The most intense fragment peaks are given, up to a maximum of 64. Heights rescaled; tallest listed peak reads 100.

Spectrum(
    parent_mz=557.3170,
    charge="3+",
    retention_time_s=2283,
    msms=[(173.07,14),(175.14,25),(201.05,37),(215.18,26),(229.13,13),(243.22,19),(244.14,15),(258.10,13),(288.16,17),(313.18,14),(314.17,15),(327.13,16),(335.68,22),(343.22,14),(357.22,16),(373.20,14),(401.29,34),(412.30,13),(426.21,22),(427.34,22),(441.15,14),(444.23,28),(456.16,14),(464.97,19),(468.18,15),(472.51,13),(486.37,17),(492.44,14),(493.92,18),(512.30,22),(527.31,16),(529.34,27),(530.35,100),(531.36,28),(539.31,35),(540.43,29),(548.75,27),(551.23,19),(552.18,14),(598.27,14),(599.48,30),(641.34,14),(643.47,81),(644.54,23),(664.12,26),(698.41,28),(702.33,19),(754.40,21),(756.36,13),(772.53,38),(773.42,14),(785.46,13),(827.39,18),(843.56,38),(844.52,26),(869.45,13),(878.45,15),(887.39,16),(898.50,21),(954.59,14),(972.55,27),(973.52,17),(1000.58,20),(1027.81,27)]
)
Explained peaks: y(1) +R (175.14); y(2) +L (288.16); y(3) +I (401.29); y(3)++ (201.05); y(4) +E (530.35); y(5) +I (643.47); y(6) +E (772.53); y(7) +A (843.56); y(8) +E (972.55); b(2) +LE (243.22); b(4) +KD (486.37); b(6) +IV (698.41); b(7) +E (827.39); b(8) +A (898.50); a(2) (215.18); a(3) (343.22); y(4) isotope (531.36); y(5) isotope (644.54); y(6) isotope (773.42); y(7) isotope (844.52); y(8) isotope (973.52)
Peptide: LEKDIVEAEIEILR
P(correct): 99%
Modifications: none
Theoretical neutral mass: 1668.9298 Da
Error: -0.4 ppm
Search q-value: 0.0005
Stretches of unproven order: L1-E2, K3-D4, I5-V6

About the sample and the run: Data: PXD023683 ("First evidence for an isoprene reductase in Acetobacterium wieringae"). Sample conditions: organism: enrichment culture (Acetobacterium wieringae and Comamonas sp.); material: cells; medium: H2/bicarbonate minimal medium; treatment: isoprene; time: 10 days. The digestion used trypsin. Mass spectrometer: Orbitrap Fusion Lumos. Fragmentation method: HCD. Fragments were measured at unit resolution, so match them within 0.5 m/z.